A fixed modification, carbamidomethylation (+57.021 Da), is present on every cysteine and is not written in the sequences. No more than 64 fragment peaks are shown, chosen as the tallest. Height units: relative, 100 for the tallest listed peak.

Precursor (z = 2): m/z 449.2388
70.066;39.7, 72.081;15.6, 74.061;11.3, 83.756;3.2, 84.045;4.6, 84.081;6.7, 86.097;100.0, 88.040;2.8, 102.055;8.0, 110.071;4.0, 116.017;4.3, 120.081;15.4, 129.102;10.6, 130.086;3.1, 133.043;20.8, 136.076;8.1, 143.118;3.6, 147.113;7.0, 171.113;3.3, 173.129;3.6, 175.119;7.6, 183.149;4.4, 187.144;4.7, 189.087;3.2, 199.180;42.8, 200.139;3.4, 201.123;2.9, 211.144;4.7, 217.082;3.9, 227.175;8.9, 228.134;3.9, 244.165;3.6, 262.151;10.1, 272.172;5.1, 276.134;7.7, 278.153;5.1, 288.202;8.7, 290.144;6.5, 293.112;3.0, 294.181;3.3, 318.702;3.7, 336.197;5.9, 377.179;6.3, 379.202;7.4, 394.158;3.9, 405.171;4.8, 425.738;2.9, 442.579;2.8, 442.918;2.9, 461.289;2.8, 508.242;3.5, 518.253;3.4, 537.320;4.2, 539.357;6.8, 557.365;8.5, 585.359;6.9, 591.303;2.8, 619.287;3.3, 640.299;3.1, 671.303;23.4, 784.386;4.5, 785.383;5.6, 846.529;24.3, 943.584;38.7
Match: LLYETMK
Certainty: 90%
Mods: none; Calculated mass: 896.4677 Da; Matched intensity: 43%; Bonds covered: 6 of 6; Order not fixed by the main ion series: none
Peak annotations:
147.113 → y1 +K
278.153 → y2 +M
379.202 → y3 +T
508.242 → y4 +E
671.303 → y5 +Y
784.386 → y6 +L
227.175 → b2 +LL
129.102 → y1-H2O
130.086 → y1-NH3
199.180 → a2
394.158 → internal-YET
74.061 → T immonium
84.045 → E-H2O immonium
84.081 → K-NH3 immonium
86.097 → L/I immonium
102.055 → E immonium
136.076 → Y immonium

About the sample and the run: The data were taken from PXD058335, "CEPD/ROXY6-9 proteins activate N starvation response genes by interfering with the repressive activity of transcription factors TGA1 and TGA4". Sampled organism(s): Arabidopsis thaliana. Experimental condition: strain: Col-0; material: root; treatment: biotin 150 µM, 1 h; extract: streptavidin pull-down of biotinylated proteins. The peptides come from proteins digested with trypsin. The experiment used Q Exactive HF as its mass spectrometer. Charge deconvolution was applied to those fragments whose charge was readable.